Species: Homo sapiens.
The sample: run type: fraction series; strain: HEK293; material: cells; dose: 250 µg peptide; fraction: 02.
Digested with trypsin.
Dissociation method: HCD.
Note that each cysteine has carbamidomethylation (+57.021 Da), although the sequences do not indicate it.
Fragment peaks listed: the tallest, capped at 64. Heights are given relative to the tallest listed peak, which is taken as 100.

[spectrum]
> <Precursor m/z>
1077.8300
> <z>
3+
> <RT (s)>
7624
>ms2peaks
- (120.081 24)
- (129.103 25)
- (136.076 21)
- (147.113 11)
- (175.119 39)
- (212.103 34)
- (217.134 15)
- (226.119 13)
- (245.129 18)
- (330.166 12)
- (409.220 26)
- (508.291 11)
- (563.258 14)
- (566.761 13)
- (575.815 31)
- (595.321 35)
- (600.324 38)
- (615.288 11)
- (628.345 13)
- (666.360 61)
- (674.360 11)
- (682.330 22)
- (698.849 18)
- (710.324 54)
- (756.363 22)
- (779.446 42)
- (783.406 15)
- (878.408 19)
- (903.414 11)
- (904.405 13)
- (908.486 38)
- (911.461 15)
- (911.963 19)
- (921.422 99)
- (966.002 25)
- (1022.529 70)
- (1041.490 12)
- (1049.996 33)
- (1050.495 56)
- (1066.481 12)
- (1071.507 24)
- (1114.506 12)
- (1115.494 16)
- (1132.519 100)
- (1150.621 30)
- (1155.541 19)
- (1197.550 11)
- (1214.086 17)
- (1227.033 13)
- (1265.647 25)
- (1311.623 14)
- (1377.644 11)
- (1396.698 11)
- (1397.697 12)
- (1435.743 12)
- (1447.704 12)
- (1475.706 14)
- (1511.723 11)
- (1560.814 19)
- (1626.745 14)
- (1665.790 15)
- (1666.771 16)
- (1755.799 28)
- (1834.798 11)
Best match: ERYNFPNPNPFVEDDMDKNEIASVAYR selected as M+1
Probability correct: 90%
Modified residues: none | Monoisotopic mass: 3229.4775 Da | Explained intensity: 77% | Bonds covered: 19 of 26 | From protein: Eukaryotic translation initiation factor 3 subunit D (EIF3D, O15371) | Residues: 333-359
Annotation: imm F at 120.081; imm Y at 136.076; y1 at 175.119; internal PN at 212.103; internal FP-CO at 217.134; internal FP at 245.129; y3 at 409.220; y4 at 508.291; b4 at 563.258; b9++ at 566.761; y10++ at 575.815; y5 at 595.321; b10++ at 615.288; y6 at 666.360; a5 at 682.330; y12++ at 698.849; b5 at 710.324; y13++ at 756.363; y7 at 779.446; y15++ at 878.408; b7-H2O at 903.414; b7-NH3 at 904.405; y8 at 908.486; b7 at 921.422; y9 at 1022.529; y18-NH3++ at 1041.490; y18++ at 1049.996; y18++ M+1 at 1050.495; precursor-H2O+++ at 1071.507; b9-H2O at 1114.506; b9-NH3 at 1115.494; b9 at 1132.519; y10 at 1150.621; y20++ at 1155.541; y11 at 1265.647; y12 at 1396.698; y12 M+1 at 1397.697; b12 at 1475.706; y13 at 1511.723; y14 at 1626.745; y15 at 1755.799; b15 at 1834.798